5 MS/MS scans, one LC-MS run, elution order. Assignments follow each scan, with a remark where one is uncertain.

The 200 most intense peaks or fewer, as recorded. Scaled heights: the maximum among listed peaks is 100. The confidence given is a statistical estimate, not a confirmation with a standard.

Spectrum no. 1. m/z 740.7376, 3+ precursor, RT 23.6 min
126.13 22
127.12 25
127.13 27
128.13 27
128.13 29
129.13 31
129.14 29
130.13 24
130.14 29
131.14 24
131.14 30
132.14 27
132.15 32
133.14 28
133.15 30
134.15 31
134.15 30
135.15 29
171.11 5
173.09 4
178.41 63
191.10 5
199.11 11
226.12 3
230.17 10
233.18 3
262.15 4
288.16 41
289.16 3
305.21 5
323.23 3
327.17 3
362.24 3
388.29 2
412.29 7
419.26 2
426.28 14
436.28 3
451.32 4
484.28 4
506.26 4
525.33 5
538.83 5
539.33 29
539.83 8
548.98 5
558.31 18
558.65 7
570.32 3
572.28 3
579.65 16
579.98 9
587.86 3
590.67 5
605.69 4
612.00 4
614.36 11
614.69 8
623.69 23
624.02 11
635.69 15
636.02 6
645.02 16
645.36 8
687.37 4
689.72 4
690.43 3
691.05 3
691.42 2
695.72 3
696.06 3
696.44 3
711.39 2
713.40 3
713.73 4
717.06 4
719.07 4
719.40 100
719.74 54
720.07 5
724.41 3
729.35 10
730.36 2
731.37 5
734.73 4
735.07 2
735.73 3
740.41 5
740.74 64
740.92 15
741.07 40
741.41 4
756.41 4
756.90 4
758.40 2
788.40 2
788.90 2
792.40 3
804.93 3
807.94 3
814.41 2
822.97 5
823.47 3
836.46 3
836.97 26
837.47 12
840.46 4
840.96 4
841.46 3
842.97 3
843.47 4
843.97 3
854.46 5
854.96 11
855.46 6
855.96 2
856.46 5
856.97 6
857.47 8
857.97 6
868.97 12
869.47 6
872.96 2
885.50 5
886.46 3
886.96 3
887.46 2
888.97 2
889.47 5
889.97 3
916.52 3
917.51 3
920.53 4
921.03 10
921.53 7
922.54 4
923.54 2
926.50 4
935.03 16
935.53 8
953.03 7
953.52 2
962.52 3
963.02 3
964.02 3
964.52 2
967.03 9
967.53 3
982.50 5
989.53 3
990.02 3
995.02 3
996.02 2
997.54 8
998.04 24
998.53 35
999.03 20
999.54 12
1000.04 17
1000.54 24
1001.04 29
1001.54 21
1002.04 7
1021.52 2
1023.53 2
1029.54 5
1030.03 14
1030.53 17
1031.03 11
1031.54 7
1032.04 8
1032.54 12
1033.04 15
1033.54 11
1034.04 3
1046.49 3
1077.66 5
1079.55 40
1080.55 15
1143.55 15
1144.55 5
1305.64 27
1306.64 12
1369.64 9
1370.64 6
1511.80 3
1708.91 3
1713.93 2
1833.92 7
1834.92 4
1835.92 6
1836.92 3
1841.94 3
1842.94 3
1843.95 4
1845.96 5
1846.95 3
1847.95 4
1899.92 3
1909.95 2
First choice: unknown

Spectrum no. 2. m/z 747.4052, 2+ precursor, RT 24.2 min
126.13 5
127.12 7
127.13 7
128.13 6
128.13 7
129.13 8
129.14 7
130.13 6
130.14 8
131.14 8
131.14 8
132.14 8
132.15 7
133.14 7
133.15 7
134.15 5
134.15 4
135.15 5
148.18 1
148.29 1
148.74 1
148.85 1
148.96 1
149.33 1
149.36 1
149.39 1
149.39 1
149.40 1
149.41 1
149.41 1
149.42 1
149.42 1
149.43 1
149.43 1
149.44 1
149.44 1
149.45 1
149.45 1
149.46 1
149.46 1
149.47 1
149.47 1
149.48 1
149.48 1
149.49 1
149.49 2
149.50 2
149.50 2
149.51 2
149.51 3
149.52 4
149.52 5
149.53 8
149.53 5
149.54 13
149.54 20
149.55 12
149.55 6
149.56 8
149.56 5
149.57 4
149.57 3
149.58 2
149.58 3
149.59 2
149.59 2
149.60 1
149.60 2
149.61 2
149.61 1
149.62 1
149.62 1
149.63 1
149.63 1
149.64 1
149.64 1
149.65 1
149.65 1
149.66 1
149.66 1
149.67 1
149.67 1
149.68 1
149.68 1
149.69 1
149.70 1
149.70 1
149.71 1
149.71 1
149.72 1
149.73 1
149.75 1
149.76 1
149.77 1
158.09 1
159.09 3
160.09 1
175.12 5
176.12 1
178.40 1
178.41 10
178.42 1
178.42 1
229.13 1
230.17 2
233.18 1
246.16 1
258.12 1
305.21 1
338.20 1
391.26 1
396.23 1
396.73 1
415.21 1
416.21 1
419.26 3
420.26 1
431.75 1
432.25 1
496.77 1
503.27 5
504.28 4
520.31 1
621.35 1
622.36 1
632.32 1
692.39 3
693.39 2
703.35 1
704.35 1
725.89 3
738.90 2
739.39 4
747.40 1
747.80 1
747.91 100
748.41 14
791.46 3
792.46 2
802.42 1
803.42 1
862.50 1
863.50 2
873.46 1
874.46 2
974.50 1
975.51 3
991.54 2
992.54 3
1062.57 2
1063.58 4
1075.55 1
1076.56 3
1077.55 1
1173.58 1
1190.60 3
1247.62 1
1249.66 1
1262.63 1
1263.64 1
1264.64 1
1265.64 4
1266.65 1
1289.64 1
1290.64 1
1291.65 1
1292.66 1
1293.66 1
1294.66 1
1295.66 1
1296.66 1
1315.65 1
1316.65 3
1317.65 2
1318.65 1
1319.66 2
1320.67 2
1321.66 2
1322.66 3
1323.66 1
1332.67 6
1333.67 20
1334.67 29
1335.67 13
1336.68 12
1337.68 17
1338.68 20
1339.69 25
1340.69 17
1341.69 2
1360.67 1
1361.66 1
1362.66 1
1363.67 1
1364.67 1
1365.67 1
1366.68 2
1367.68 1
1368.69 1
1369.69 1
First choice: [TMTpro]-NTTAVAEAWAR, 90%
Chemical formula: C59[13C]7H105N17[15N]2O20
Theoretical neutral mass: 1492.7959 Da
Mass error: -0.0 ppm
Bond coverage: 10 of 10
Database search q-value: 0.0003
Protein's organism: Homo sapiens
Specificity: one end was not made by the enzyme
Fragment annotation: 129.13 is reporter, 131.14 is reporter, 130.14 is reporter, 131.14 is reporter, 132.14 is reporter, 132.15 is reporter, 128.13 is reporter, 133.15 is reporter, 127.13 is reporter, 127.12 is reporter, 133.14 is reporter, 129.14 is reporter, 128.13 is reporter, 130.13 is reporter, 503.27 is y(4), 175.12 is y(1), 126.13 is reporter, 134.15 is reporter, 135.15 is reporter, 134.15 is reporter, 504.28 is y(4) 13C, 419.26 is b(1), 692.39 is b(4), 159.09 is Imm-W, 791.46 is b(5), 992.54 is b(7) 13C, 991.54 is b(7), 792.46 is b(5) 13C, 693.39 is b(4) 13C, 1062.57 is b(8), 621.35 is b(3), 229.13 is y(2)-NH3, 862.50 is b(6), 747.40 is prec^2+, 520.31 is b(2), 703.35 is y(6), 415.21 is y(3)-NH3, 974.50 is y(9), 305.21 is tag ion, 1075.55 is y(10), 176.12 is y(1) 13C, 622.36 is b(3) 13C, 632.32 is y(5), 802.42 is y(7), 873.46 is y(8), 420.26 is b(1) 13C, 158.09 is y(1)-NH3, 246.16 is y(2), 160.09 is Imm-W 13C, 416.21 is y(3)-NH3 13C, 391.26 is a(1)

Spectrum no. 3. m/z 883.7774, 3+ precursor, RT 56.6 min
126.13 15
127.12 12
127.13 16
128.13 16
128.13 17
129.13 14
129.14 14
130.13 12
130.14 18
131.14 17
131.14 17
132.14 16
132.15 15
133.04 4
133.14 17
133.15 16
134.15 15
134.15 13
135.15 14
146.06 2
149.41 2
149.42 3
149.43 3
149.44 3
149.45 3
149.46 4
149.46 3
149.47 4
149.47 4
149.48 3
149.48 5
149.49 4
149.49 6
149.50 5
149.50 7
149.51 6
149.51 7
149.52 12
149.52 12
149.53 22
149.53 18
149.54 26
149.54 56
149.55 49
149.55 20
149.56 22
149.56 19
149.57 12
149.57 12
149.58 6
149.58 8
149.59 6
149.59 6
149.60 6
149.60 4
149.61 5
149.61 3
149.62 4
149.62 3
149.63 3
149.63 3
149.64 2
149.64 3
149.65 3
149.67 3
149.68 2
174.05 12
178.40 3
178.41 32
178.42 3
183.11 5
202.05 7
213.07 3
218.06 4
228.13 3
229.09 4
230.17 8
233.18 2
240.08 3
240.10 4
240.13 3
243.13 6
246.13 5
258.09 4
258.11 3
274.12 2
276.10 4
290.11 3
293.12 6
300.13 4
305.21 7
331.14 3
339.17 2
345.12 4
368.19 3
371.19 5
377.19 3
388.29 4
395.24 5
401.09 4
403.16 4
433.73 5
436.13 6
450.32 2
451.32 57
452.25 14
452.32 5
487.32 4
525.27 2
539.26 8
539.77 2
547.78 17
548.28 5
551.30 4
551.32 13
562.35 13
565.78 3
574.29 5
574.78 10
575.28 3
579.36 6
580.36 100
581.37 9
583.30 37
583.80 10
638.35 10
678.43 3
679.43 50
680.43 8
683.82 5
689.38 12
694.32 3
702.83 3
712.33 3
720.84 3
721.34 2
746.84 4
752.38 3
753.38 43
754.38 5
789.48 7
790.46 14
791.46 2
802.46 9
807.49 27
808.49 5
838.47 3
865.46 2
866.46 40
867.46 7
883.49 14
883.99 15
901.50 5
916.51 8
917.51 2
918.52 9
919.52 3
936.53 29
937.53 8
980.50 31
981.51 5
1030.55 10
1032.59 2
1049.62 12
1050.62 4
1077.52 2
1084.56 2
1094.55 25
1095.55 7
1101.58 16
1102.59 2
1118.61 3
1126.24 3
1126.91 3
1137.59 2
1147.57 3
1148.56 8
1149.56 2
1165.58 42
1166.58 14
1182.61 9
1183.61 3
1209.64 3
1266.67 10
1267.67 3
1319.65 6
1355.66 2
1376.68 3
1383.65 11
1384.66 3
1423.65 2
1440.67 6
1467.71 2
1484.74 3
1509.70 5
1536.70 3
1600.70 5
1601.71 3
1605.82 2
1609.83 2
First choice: [TMTpro]-M[Oxidation]VSDINNAW[Dioxidation]GC[Carbamidomethyl]LEQVEK[TMTpro], 90%
Chemical formula: C100[13C]14H183N25[15N]4O38S2
Theoretical neutral mass: 2648.3071 Da
Mass error: +1.2 ppm
Bond coverage: 16 of 16
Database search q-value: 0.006
Protein's organism: Homo sapiens
Fragment annotation: 580.36 is y(2), 451.32 is y(1), 679.43 is y(3), 753.38 is b(4), 1165.58 is b(8), 866.46 is b(5), 980.50 is b(6), 936.53 is y(5), 807.49 is y(4), 1094.55 is b(7), 130.14 is reporter, 131.14 is reporter, 128.13 is reporter, 133.14 is reporter, 131.14 is reporter, 128.13 is reporter, 133.15 is reporter, 132.14 is reporter, 127.13 is reporter, 1101.58 is b(8)-CH4SO, 132.15 is reporter, 126.13 is reporter, 134.15 is reporter, 790.46 is y(4)-NH3, 1166.58 is b(8) 13C, 135.15 is reporter, 129.14 is reporter, 129.13 is reporter, 452.25 is b(1), 134.15 is reporter, 562.35 is y(2)-H2O, 551.32 is b(2), 130.13 is reporter, 1049.62 is y(6), 127.12 is reporter, 689.38 is b(4)-CH4SO, 1383.65 is b(9), 1266.67 is y(8), 638.35 is b(3), 1030.55 is b(7)-CH4SO, 581.37 is y(2) 13C, 918.52 is y(5)-H2O, 802.46 is b(5)-CH4SO, 680.43 is y(3) 13C, 1148.56 is b(8)-NH3, 916.51 is b(6)-CH4SO, 937.53 is y(5) 13C, 867.46 is b(5) 13C, 1095.55 is b(7) 13C, 789.48 is y(4)-H2O, 305.21 is tag ion, 243.13 is int. LE, 436.13 is int. W[Dioxidation]GC[Carbamidomethyl], 1440.67 is b(10), 1319.65 is b(9)-CH4SO, 1600.70 is b(11), 981.51 is b(6) 13C, 754.38 is b(4) 13C, 395.24 is y(4)-H2O^2+, 371.19 is int. LEQ, 246.13 is int. C[Carbamidomethyl]L-CO, 452.32 is y(1) 13C, 808.49 is y(4) 13C, 300.13 is int. NNA, 133.04 is Imm-C(cam), 218.06 is int. GC[Carbamidomethyl], 229.09 is int. NN, 240.10 is int. EQ-H2O, 276.10 is int. W[Dioxidation]G, 403.16 is int. C[Carbamidomethyl]LE, 1050.62 is y(6) 13C, 487.32 is b(2)-CH4SO, 258.11 is int. EQ, 1147.57 is b(8)-H2O, 1384.66 is b(9) 13C, 1536.70 is b(11)-CH4SO, 1267.67 is y(8) 13C, 838.47 is a(5), 1601.71 is b(11) 13C, 290.11 is int. AW[Dioxidation], 228.13 is int. IN, 1209.64 is y(7), 1484.74 is y(9), 331.14 is int. GC[Carbamidomethyl]L, 1376.68 is b(10)-CH4SO, 917.51 is b(6)-CH4SO 13C, 1077.52 is b(7)-NH3, 1423.65 is b(10)-NH3, 1102.59 is b(8)-CH4SO 13C, 1137.59 is a(8), 274.12 is int. C[Carbamidomethyl]L, 1032.59 is y(6)-NH3, 1467.71 is y(9)-NH3, 791.46 is y(4)-NH3 13C, 1355.66 is a(9), 1149.56 is b(8)-NH3 13C

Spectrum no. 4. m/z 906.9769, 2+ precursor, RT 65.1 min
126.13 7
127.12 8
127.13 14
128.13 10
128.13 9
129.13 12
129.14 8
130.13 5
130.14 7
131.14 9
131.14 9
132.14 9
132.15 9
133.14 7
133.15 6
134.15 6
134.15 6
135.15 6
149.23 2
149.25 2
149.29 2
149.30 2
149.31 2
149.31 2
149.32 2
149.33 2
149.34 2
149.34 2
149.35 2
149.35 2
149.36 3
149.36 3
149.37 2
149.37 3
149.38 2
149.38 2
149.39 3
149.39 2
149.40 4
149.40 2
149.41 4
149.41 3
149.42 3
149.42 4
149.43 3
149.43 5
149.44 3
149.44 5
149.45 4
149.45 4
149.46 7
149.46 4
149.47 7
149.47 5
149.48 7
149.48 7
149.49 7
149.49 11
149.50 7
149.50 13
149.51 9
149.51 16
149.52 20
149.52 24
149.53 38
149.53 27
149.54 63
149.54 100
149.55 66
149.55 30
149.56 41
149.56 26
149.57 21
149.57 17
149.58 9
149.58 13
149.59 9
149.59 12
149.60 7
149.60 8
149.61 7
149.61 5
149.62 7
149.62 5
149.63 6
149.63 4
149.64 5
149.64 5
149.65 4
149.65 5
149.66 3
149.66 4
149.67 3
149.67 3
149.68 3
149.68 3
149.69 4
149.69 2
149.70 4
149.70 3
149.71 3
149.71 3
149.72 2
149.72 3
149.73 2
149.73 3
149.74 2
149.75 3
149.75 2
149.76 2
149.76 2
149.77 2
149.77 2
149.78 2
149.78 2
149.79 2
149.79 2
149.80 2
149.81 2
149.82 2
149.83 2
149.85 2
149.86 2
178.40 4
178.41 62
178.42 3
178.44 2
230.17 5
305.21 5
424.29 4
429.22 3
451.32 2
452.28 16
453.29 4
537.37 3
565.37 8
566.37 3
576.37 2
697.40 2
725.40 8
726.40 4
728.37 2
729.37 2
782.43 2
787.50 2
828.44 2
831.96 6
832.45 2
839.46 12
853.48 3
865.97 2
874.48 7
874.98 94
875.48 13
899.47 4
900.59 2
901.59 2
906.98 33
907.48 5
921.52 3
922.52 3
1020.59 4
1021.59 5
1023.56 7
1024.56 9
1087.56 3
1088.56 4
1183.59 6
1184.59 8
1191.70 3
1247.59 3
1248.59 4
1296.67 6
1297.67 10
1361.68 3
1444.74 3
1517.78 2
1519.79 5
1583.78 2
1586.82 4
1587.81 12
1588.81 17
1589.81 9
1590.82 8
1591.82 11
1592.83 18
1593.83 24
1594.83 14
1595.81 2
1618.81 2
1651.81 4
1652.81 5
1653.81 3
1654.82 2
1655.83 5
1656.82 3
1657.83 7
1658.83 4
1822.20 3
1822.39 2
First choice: no peptide assigned

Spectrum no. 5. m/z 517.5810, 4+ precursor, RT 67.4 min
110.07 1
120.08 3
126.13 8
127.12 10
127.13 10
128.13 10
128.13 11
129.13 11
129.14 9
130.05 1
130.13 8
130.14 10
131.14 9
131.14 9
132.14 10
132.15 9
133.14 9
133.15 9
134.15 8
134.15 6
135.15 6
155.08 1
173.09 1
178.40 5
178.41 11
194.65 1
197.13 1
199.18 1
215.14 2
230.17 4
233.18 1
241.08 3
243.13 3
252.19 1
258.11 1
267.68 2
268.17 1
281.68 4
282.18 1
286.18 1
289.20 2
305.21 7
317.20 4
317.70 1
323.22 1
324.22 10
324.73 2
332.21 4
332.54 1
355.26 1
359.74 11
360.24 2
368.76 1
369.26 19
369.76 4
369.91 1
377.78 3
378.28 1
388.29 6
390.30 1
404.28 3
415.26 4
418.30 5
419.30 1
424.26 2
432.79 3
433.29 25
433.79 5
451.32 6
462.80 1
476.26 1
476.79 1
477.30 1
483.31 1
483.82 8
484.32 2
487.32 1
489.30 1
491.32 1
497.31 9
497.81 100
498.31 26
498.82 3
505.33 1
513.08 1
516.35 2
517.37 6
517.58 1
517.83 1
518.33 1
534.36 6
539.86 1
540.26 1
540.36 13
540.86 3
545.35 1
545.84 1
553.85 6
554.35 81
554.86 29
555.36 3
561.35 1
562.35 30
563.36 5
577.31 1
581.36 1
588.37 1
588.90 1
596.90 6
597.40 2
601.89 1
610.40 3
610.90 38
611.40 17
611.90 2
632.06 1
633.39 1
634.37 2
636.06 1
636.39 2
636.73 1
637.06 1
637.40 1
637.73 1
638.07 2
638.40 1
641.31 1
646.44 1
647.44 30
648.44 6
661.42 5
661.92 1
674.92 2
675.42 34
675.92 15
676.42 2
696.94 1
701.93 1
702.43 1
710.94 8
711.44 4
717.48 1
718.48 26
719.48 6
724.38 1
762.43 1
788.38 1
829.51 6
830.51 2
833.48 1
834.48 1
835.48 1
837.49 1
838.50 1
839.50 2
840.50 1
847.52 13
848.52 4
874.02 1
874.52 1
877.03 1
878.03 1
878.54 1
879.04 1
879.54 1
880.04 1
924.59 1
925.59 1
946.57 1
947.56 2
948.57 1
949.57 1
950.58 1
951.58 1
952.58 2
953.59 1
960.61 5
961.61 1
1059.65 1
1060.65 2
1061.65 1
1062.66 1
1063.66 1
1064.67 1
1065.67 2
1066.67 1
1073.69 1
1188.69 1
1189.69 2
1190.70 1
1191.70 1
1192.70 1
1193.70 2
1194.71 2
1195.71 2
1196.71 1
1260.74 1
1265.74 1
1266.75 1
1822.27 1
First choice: [TMTpro]-K[TMTpro]QELLEALT[Dehydrated]K[TMTpro], 90%
Chemical formula: C76[13C]21H166N16[15N]6O25
Theoretical neutral mass: 2066.2921 Da
Mass error: +1.3 ppm
Bond coverage: 9 of 9
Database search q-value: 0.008
Protein's organism: Homo sapiens
Fragment annotation: 497.81 is b(3)^2+, 554.35 is b(4)^2+, 610.90 is b(5)^2+, 675.42 is b(6)^2+, 647.44 is y(3), 554.86 is b(4)^2+ 13C, 718.48 is y(4), 498.31 is b(3)^2+ 13C, 433.29 is b(2)^2+, 369.26 is b(1)^2+, 611.40 is b(5)^2+ 13C, 675.92 is b(6)^2+ 13C, 847.52 is y(5), 128.13 is reporter, 129.13 is reporter, 359.74 is y(4)^2+, 127.13 is reporter, 324.22 is y(3)^2+, 128.13 is reporter, 132.14 is reporter, 127.12 is reporter, 130.14 is reporter, 131.14 is reporter, 132.15 is reporter, 133.15 is reporter, 129.14 is reporter, 131.14 is reporter, 133.14 is reporter, 130.13 is reporter, 126.13 is reporter, 710.94 is b(7)^2+, 134.15 is reporter, 305.21 is tag ion, 648.44 is y(3) 13C, 829.51 is y(5)-H2O, 134.15 is reporter, 719.48 is y(4) 13C, 534.36 is y(2), 451.32 is y(1), 135.15 is reporter, 433.79 is b(2)^2+ 13C, 960.61 is y(6), 711.44 is b(7)^2+ 13C, 415.26 is y(5)-H2O^2+, 369.76 is b(1)^2+ 13C, 848.52 is y(5) 13C, 498.82 is b(3)^2+ 13C2, 555.36 is b(4)^2+ 13C2, 243.13 is int. EL, 611.90 is b(5)^2+ 13C2, 676.42 is b(6)^2+ 13C2, 267.68 is y(2)^2+, 324.73 is y(3)^2+ 13C, 215.14 is int. EL-CO, 360.24 is y(4)^2+ 13C, 830.51 is y(5)-H2O 13C, 424.26 is y(5)^2+, 516.35 is y(2)-H2O, 517.58 is prec^4+, 258.11 is int. QE, 961.61 is y(6) 13C, 545.35 is b(4)-H2O^2+, 513.08 is prec-H2O^4+, 701.93 is b(7)-H2O^2+, 517.83 is prec^4+ 13C, 489.30 is b(3)-NH3^2+, 197.13 is int. LT[Dehydrated], 702.43 is b(7)-H2O^2+ 13C, 268.17 is int. ALT[Dehydrated], 545.84 is b(4)-NH3^2+, 601.89 is b(5)-H2O^2+, 1073.69 is y(7)

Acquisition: The sample under study is from Homo sapiens. Sample details: strain: HCT116; material: cell lysate; extract: soluble fraction after 48-58 °C heat gradient; multiplexed treatments: water control, O-acetyl-ADP-ribose, ADP-ribose, nicotinamide, NAD, AMP (1 mM each). Digestion was done with trypsin. Data were collected with HCD fragmentation on Orbitrap Fusion Lumos.